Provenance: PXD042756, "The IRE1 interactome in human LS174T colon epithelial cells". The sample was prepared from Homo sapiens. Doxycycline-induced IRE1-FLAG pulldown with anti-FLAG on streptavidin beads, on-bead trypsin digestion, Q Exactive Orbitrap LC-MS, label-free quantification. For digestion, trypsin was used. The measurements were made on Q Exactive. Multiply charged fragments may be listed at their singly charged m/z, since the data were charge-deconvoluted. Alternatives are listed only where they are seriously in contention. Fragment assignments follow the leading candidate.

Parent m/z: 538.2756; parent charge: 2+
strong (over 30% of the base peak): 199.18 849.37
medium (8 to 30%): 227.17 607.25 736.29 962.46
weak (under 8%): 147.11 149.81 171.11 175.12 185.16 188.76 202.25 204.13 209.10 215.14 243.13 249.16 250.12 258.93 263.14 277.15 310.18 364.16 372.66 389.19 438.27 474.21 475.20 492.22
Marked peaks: y1+ +K at 147.11, y2+ +C at 250.12, y3+ +N at 364.16, y4+ +Q at 492.22, y5+ +D at 607.25, y6+ +E at 736.29, y7+ +L at 849.37, y8+ +I at 962.46, b2+ +II at 227.17, y4-H2O+ at 474.21, y4-NH3+ at 475.20, a2+ at 199.18, int(LE-CO) at 215.14, int(LE) at 243.13
Proposed peptide: IILEDQNCK
Est. probability: 0.99
Modified residues: none | Backbone bonds with an ion: 8 of 8 | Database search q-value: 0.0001 | From protein: Myosin-9 (MYH9, P35579) | Termini: one end was not made by the enzyme | Residues the ladder does not order: none